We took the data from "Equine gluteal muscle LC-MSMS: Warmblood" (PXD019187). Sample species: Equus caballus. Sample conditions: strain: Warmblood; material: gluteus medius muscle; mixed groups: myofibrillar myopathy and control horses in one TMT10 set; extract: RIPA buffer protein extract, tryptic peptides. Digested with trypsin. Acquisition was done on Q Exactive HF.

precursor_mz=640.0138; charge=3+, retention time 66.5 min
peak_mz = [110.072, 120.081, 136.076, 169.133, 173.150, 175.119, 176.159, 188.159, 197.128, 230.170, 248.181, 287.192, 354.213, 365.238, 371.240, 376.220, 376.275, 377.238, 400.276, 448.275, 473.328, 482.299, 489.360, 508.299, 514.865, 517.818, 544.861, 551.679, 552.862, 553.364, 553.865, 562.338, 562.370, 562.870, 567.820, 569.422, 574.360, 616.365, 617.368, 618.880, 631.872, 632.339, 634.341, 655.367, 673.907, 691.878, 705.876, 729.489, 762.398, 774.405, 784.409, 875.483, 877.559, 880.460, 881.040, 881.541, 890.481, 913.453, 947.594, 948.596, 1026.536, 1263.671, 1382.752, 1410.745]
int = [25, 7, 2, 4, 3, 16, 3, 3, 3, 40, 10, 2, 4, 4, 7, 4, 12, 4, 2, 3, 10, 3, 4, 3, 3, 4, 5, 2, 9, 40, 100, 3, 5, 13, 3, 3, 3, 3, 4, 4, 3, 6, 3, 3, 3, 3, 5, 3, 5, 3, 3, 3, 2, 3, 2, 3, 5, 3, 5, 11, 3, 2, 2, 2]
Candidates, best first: {"[+229.1629]-TYREILEEFHPVR": 0.99}
Formula: C85[13C]4H137N22[15N]O24 | Cleavages seen: 7 of 12 | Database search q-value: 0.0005 | Protein: NADH:ubiquinone oxidoreductase subunit C2 (NDUFC2, A0A5F5PYN9) | Residues: 60-72 | Organism: Equus caballus | Measured neutral mass: 1917.020 Da | Residues the ladder does not order: T1-I5, P11-V12
Annotated peaks:
ion	m/z
H immonium	110.072
F immonium	120.081
Y immonium	136.076
y1	175.119
whole tag	230.170
y3-17	354.213
y3	371.240
y4	508.299
b7^2+	567.820
b8^2+	632.339
p-17^3+	634.341
y5	655.367
b9^2+	705.876
b4-17	762.398
b10^2+	774.405
y6	784.409
b5-17	875.483
y7	913.453
y8	1026.536
b8	1263.671
a9	1382.752
b9	1410.745